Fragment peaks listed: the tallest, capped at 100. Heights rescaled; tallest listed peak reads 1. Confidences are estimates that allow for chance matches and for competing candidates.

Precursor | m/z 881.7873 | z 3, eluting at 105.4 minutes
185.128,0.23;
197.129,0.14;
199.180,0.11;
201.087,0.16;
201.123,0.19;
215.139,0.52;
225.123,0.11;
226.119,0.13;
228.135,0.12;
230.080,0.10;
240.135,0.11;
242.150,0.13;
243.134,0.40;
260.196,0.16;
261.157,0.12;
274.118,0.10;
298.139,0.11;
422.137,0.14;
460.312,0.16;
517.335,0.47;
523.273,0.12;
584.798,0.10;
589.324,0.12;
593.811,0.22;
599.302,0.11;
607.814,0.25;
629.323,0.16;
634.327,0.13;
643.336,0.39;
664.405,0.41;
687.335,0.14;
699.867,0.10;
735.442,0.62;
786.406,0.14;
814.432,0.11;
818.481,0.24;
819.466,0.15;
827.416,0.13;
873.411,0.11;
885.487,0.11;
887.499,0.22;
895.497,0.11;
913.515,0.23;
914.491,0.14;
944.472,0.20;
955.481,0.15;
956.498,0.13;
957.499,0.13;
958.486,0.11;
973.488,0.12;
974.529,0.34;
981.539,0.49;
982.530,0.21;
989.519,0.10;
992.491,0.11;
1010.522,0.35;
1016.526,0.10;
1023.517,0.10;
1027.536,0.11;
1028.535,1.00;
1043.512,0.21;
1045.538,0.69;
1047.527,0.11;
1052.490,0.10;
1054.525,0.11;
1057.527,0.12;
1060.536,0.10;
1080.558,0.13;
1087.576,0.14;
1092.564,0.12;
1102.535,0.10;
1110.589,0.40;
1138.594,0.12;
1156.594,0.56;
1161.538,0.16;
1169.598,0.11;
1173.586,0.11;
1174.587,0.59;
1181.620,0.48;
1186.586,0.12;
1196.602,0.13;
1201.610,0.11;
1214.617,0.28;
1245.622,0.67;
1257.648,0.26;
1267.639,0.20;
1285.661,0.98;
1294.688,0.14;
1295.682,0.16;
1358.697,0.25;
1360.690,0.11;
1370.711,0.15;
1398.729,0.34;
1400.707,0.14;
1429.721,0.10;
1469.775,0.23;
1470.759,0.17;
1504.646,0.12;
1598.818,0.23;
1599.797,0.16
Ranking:
- ELVTNRTVDWALAEYM(+15.99)AFGSLLK (confident)
Modified residues: oxidation on M16
Elemental formula: C120H187N29O36S
Mass error: -0.5 ppm
Explained intensity: 61%
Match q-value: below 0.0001
Labelled peaks:
185.13	internal AL
201.09	internal AE
201.12	internal VT
215.14	a2
225.12	b2-H2O
243.13	b2
260.20	y2
460.31	y4
517.34	y5
523.27	y9++
599.30	b10-NH3++
607.81	b10++
634.33	b11-H2O++
643.34	b11++
664.41	y6
699.87	b12++
735.44	y7
814.43	b7
818.48	y8-CH4SO
895.50	b8-H2O
913.52	b8
981.54	y9-CH4SO
1010.52	b9-H2O
1027.54	y9-H2O
1028.54	b9
1045.54	y9
1092.56	y19-NH3++
1110.59	y10-CH4SO
1174.59	y10
1181.62	y11-CH4SO
1196.60	b10-H2O
1214.62	b10
1245.62	y11
1257.65	y22++
1267.64	b11-H2O
1285.66	b11
1358.70	y12
1398.73	b12
1429.72	y13
1469.78	b13
1598.82	b14

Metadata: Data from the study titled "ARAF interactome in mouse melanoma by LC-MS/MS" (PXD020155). The sample was sourced from Mus musculus. Experimental condition: strain: NRAS-mutated mouse melanoma cells; material: cultured melanoma cells; medium: HAM F-12 with 10% fetal bovine serum; extract: anti-ARAF immunoprecipitation, on-bead tryptic digest. Proteins were cut into peptides with trypsin. Tandem mass spectra were obtained on Q Exactive HF-X by means of HCD fragmentation.